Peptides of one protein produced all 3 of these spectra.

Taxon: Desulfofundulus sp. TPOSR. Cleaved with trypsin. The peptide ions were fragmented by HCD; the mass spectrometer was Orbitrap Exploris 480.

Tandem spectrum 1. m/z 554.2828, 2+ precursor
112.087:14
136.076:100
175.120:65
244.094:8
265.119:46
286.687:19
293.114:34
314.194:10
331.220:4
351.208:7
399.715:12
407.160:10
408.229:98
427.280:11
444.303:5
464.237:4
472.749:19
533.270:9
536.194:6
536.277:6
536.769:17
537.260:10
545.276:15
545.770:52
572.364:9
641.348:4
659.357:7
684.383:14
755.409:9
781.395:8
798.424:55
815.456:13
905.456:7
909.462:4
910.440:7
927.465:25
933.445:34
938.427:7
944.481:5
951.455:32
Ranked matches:
1) YENEQIRR | confident
Labelled peaks: 136.076 Imm-Y; 408.229 y6++; 175.120 y1+; 798.424 y6-NH3+; 545.770 precursor-NH3++; 265.119 a2+; 293.114 b2+; 933.445 b7+; 927.465 y7-NH3+; 472.749 y7++; 286.687 y4++; 545.276 precursor-H2O++; 112.087 Imm-R-NH3; 684.383 y5-NH3+; 815.456 y6+; 399.715 y6-NH3++; 427.280 y3-NH3+; 407.160 b3+; 314.194 y2-NH3+; 572.364 y4+; 244.094 internal-EN; 905.456 a7+; 351.208 y5++; 536.194 b4+; 944.481 y7+; 444.303 y3+; 331.220 y2+; 464.237 y7-NH3++

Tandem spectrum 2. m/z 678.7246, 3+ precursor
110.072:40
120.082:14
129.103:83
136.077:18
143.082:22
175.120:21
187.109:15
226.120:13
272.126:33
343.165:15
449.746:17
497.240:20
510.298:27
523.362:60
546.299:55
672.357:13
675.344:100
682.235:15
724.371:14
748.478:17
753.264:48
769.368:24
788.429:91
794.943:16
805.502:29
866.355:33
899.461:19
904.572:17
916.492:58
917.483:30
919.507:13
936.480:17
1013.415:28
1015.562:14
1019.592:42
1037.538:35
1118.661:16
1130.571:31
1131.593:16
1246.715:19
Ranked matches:
1) KPIALPQGVDVQIEGNTVR | fairly confident
Labelled peaks: 675.344 y6+; 788.429 y7+; 523.362 b5+; 916.492 y8+; 546.299 y5+; 1019.592 b10+; 272.126 internal-GVD; 1130.571 y10+; 805.502 b8+; 510.298 b10++; 175.120 y1+; 497.240 internal-PQGVD; 1246.715 b12+; 899.461 y8-NH3+; 904.572 b9+; 449.746 y8-H2O++; 748.478 b7+; 1118.661 b11+; 343.165 internal-DVQ; 1015.562 y9+; 226.120 internal-PQ

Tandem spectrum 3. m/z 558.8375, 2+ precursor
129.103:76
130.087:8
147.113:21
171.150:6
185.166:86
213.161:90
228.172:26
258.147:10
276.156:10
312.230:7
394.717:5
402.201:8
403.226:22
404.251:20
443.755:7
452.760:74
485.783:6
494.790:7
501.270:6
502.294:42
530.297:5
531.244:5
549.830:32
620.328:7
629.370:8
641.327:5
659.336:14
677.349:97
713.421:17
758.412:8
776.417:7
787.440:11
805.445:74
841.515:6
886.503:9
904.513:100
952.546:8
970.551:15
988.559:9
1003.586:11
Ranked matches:
1) IVVKGTDKEK | confident
Labelled peaks: 904.513 y8+; 677.349 y6+; 213.161 b2+; 185.166 a2+; 129.103 y1-H2O+; 805.445 y7+; 452.760 y8++; 502.294 y9++; 549.830 precursor-H2O++; 228.172 internal-VK; 403.226 y7++; 147.113 y1+; 404.251 y3+; 713.421 b7+; 970.551 b9+; 659.336 y6-H2O+; 787.440 y7-H2O+; 1003.586 y9+; 276.156 y2+; 258.147 y2-H2O+; 886.503 y8-H2O+; 952.546 b9-H2O+; 130.087 y1-NH3+; 402.201 internal-KGTD; 443.755 y8-H2O++; 312.230 b3+; 620.328 y5+; 485.783 b9++; 841.515 b8+; 501.270 y4-H2O+; 394.717 y7-NH3++

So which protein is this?
Large ribosomal subunit protein uL6 (rplF, A0A1M6G997, Desulfofundulus thermosubterraneus).

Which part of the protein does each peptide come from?
KPIALPQGVDVQIEGNTVR (7-25), IVVKGTDKEK (132-141), YENEQIRR (165-172).

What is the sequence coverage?
Residue count: 37 covered of 183 total (20%).